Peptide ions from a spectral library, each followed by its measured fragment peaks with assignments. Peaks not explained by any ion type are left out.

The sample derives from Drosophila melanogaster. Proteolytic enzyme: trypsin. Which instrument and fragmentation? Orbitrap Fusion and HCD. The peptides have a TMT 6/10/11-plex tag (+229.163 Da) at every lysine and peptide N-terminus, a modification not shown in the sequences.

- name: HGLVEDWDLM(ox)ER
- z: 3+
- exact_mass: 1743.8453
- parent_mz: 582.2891
# Peak m/z	Relative intensity	Annotation
159.092	407	immonium W
175.119	267	y1
184.118	115	b1++
201.124	54	VE-CO internal
212.629	109	b2++
229.118	56	VE internal
230.170	523	intact tag
269.171	117	b3++
274.119	71	DW-CO internal
302.114	60	DW internal
304.162	83	y2
339.234	57	a1
367.229	195	b1
387.199	87	y3-CH4SO
424.251	742	b2
451.197	80	y3
500.283	379	y4-CH4SO
509.340	288	a3
537.335	999	b3
564.281	160	y4
608.409	58	a4
615.310	367	y5-CH4SO
636.404	199	b4
679.309	209	y5
765.446	78	b5
801.390	219	y6-CH4SO
865.389	66	y6
880.474	177	b6
916.417	182	y7-CH4SO
1045.460	117	y8-CH4SO
1046.463	137	y8-CH4SO iso1
Certainty: 0.99

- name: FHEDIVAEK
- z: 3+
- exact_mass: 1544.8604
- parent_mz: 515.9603
# Peak m/z	Relative intensity	Annotation
227.066	15	ED-H2O internal
230.170	121	intact tag
245.077	20	ED internal
257.652	92	b2++
322.173	102	b3++
349.243	17	a1
370.682	38	b4-H2O++
376.276	227	y1
377.239	77	b1
379.687	999	b4++
382.135	11	HED internal
436.229	63	b5++
486.302	27	a2
487.307	36	y2-H2O
505.318	211	y2
514.297	146	b2
558.345	14	y3-H2O
576.355	517	y3
643.339	41	b3
675.424	187	y4
758.367	379	b4
788.508	21	y5
843.456	19	a5
871.451	51	b5
903.535	14	y6
Certainty: 0.99

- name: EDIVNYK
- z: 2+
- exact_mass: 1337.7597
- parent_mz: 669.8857
# Peak m/z	Relative intensity	Annotation
136.076	17	immonium Y
229.118	15	DI internal
230.170	645	intact tag
331.218	122	a1
359.212	183	b1
376.275	282	y1
474.239	999	b2
539.339	221	y2
559.328	99	a3
587.324	398	b3
636.354	36	y3-NH3
653.382	358	y3
658.398	53	a4
660.881	39	precursor-H2O++
661.374	75	precursor-NH3++
686.392	316	b4
752.450	256	y4
772.440	48	a5
800.435	280	b5
865.534	216	y5
935.504	55	a6
963.496	96	b6
980.563	117	y6
Certainty: 0.99

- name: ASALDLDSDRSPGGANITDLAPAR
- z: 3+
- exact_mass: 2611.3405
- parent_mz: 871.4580
# Peak m/z	Relative intensity	Annotation
141.102	46	AP-CO internal
158.092	59	y1-NH3
169.097	87	AP internal
175.119	353	y1
212.103	52	PGG internal
229.129	59	y2-NH3
230.170	689	intact tag
273.212	164	a1
301.207	224	b1
326.182	385	y3-NH3
343.208	194	y3
388.239	150	b2
397.219	54	y4-NH3
414.246	118	y4
431.281	72	a3
459.276	222	b3
527.330	999	y5
572.360	162	b4
637.332	134	b10++
642.357	67	y6
687.387	700	b5
743.404	111	y7
748.402	266	y15++
748.904	315	y15++ iso1
800.471	99	b6
821.916	53	b15++
822.417	59	b15++ iso1
849.432	336	y17++
849.933	515	y17++ iso1
865.785	96	precursor-NH3+++
878.937	152	b16++
879.438	195	b16++ iso1
915.498	351	b7
963.488	174	y19++
963.988	380	y19++ iso1
970.532	50	y9
1035.011	59	b19-NH3++
1043.516	295	b19++
1044.017	627	b19++ iso1
1117.557	155	b9
1135.580	51	b21++
1136.077	90	b21++ iso1
1155.612	81	y12
1252.664	285	y13
1339.696	124	y14
1340.699	136	y14 iso1
Certainty: 0.99